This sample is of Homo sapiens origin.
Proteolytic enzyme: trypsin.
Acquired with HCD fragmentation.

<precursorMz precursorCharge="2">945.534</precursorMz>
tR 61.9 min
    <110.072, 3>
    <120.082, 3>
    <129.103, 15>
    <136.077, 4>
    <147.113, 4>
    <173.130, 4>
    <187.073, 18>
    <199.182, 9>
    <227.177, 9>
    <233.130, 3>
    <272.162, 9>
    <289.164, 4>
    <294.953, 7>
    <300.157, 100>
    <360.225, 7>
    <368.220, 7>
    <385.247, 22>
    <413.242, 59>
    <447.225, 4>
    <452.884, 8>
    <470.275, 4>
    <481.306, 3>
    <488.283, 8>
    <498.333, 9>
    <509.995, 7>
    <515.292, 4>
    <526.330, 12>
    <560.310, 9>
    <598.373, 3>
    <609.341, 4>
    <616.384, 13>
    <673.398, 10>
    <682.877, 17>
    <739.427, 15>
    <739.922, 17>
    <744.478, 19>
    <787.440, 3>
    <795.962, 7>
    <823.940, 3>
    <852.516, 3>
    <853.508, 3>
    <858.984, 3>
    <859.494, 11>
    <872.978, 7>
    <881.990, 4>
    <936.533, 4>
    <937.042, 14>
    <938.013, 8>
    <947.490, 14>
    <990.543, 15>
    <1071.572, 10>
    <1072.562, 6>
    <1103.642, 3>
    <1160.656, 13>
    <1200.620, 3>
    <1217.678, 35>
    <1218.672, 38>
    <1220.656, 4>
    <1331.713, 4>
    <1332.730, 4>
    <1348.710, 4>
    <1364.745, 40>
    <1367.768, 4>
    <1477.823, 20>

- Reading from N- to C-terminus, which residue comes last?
  Lysine, K.

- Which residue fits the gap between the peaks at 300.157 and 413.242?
  With a residue mass of 113.084, leucine or isoleucine (L/I) matches the gap of 113.085.

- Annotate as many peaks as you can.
  - y1 +K, 147.113
- y3 +NV, 360.225
- y4 +Q, 488.283
- y5 +K, 616.384
- y6 +K, 744.478
- y7 +D, 859.494
- y8 +M, 990.543
- y9 +L, 1103.642
- y10 +G, 1160.656
- y11 +G, 1217.678
- y11^2, 609.341
- y12 +F, 1364.745
- y12^2, 682.877
- y13 +I, 1477.823
- y13^2, 739.427
- y14^2 +I, 795.962
- y15^2 +L, 852.516
- b2 +GE, 187.073
- b3 +L, 300.157
- b4 +I, 413.242
- b5 +I, 526.330
- b6 +F, 673.398
- b8 +GG, 787.440
- y1-18, 129.103
- y4-18, 470.275
- a3, 272.162
- a4, 385.247
- a5, 498.333
- parent-18^2, 936.533
- LI-28 internal, 199.182
- LI internal, 227.177
- F immonium, 120.082
- y13^2 isotope, 739.922
- y11 isotope, 1218.672

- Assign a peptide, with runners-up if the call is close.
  {"GELIIFGGLMDKKQNVK": "99%"}

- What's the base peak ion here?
  Identity of m/z 300.157: b3 - the first 3 residues (GEL), charge 1+.